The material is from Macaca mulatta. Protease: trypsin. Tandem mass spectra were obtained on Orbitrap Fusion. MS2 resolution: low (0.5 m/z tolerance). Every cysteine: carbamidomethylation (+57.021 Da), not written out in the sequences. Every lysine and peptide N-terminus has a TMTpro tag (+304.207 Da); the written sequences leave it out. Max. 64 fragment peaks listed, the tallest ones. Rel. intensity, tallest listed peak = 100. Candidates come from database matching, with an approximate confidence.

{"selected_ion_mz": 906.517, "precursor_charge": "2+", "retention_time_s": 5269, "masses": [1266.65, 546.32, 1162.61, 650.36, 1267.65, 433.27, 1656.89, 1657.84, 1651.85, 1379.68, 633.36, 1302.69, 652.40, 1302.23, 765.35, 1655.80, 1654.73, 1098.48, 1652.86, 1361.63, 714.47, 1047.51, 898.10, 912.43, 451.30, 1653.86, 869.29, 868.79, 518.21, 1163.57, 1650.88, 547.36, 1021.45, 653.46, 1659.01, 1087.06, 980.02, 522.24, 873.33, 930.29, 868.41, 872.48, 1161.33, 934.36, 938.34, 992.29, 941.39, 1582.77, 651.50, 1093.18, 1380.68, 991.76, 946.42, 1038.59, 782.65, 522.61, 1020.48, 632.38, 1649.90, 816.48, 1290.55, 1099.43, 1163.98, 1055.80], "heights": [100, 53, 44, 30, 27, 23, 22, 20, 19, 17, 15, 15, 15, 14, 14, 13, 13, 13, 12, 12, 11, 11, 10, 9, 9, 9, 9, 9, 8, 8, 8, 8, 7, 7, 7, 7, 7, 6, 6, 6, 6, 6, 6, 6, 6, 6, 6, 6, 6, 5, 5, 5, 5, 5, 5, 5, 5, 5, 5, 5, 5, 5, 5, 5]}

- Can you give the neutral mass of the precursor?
  The value is 1811.019 Da, the product of (m/z − 1.00728) and 2.

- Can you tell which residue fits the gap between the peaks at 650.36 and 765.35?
  Observed difference: 114.99. Matching residue: aspartate (D). Residue mass: 115.03.

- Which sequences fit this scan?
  {"QLPAWFDQAK": "very strong, 99%"}

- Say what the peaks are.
  433.27  b1
451.30  y1
518.21  a2
522.24  y2
546.32  b2
547.36  b2 iso1
632.38  y3-H2O
633.36  y3-NH3
650.36  y3
651.50  y3 iso1
714.47  b4
765.35  y4
872.48  a5
912.43  y5
1047.51  b6
1098.48  y6
1099.43  y6 iso1
1162.61  b7
1163.57  b7 iso1
1266.65  y8
1267.65  y8 iso1
1290.55  b8
1361.63  b9
1379.68  y9
1380.68  y9 iso1

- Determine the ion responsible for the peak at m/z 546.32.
  The peak at m/z 546.32 comes from b2, that is, the first 2 residues (QL), charge 1+.